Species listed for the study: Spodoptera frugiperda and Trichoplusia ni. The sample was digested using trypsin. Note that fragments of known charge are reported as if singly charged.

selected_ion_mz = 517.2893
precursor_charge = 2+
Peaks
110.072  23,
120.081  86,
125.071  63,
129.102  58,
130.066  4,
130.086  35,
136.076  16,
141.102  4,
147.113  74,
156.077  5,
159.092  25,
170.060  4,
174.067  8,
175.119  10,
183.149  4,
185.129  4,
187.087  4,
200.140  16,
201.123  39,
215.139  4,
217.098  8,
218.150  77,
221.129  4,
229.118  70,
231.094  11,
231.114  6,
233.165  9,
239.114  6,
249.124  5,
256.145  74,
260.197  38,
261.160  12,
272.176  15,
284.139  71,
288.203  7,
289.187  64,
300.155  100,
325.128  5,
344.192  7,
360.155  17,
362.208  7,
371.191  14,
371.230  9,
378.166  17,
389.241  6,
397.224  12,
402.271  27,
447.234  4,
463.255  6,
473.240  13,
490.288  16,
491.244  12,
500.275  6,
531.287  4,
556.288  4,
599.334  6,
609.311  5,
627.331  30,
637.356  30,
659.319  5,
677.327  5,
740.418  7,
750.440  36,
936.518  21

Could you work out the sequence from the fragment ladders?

A neutral mass of 1032.564 Da follows from the precursor at m/z 517.2893 with charge 2+.

y ladder, starting at 19.018 for water plus a proton, read from the C-terminus:
y1 147.113: +128.095 = K
y2 260.197: +113.084 = L/I
y3 389.241: +129.044 = E
y4 490.288: +101.047 = T
y5 637.356: +147.068 = F
y6 750.440: +113.084 = L/I
y7 936.518: +186.078 = W
Last y ion to whole peptide (MH+): 97.05 = P

b series, N-terminal end first, starting from the mass of a proton (1.007):
b2 284.139: +283.132 = a gap (could be P + W, in either order)
b3 397.224: +113.085 = L/I

Peptide match PWIFTEIK; calc. mass 1032.564 Da. These steps cannot tell L from I.

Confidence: very high
Matched peaks:
147.11 y1
260.20 y2
389.24 y3
490.29 y4
637.36 y5
750.44 y6
936.52 y7
284.14 b2
397.22 b3
129.10 y1-H2O
130.09 y1-NH3
371.23 y3-H2O
627.33 b5-H2O
256.15 a2
221.13 int. FT-CO
231.11 int. FT-H2O
233.17 int. IF-CO
249.12 int. FT
261.16 int. IF
360.16 int. FTE-H2O
362.21 int. IFT
378.17 int. FTE
120.08 imm. F
159.09 imm. W